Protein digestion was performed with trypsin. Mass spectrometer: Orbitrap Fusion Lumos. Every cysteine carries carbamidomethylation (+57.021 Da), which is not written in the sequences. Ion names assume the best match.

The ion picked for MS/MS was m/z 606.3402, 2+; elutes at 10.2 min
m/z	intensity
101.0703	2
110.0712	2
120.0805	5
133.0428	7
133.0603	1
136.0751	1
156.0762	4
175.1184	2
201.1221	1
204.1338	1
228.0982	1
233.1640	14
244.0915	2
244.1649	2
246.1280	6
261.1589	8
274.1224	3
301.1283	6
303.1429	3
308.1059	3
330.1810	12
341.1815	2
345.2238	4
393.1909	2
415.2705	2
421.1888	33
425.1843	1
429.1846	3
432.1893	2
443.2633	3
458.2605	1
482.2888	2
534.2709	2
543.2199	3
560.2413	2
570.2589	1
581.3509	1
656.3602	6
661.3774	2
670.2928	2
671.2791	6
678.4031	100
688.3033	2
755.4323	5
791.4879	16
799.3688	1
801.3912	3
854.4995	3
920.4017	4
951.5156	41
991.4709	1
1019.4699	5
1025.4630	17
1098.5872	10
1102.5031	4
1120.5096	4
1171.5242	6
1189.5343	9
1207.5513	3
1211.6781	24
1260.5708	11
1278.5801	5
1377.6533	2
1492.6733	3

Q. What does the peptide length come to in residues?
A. It has 10 residues.

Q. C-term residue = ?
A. Residue: arginine (R).

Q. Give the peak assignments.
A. 175.1184 is y1, 345.2238 is y3, 581.3509 is y5, 678.4031 is y6, 791.4879 is y7, 951.5156 is y8, 1098.5872 is y9, 261.1589 is b2, 421.1888 is b3, 534.2709 is b4, 661.3774 is y6-17, 233.1640 is a2, 393.1909 is a3, 246.1280 is internal-CI-28, 274.1224 is internal-CI, 308.1059 is internal-FC, 110.0712 is immonium H, 120.0805 is immonium F, 133.0428 is immonium C(cam)

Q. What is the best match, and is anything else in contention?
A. LFCIPVHGIR - confident

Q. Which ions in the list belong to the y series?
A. y1, y3, y5, y6, y7, y8 and y9.

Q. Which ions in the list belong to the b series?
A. b2, b3 and b4.

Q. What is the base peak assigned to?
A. Peak at m/z 678.4031, assigned y6: the last 6 residues (PVHGIR), charge 1+.